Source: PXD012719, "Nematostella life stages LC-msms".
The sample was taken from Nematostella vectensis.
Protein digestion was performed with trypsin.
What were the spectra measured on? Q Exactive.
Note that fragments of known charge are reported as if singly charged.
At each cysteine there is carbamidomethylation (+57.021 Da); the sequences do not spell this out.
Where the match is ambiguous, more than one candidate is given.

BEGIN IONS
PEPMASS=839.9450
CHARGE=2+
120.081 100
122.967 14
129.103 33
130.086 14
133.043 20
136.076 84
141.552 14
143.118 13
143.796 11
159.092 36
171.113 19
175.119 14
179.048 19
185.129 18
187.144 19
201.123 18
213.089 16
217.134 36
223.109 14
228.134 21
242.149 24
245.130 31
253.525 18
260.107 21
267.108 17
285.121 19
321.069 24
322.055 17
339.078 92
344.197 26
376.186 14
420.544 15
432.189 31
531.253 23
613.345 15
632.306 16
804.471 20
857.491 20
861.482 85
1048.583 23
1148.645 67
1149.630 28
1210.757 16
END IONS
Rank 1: [Carbamyl]-GSPFVTSVGQITAMLK 40%
Assigned peaks: imm(F) (120.081); y1-H2O (129.103); y1-NH3 (130.086); b3-H2O (267.108); b3 (285.121); int. PFV (344.197); b4 (432.189); b5 (531.253); b6 (632.306); y7 (804.471); y8 (861.482); y11 (1148.645)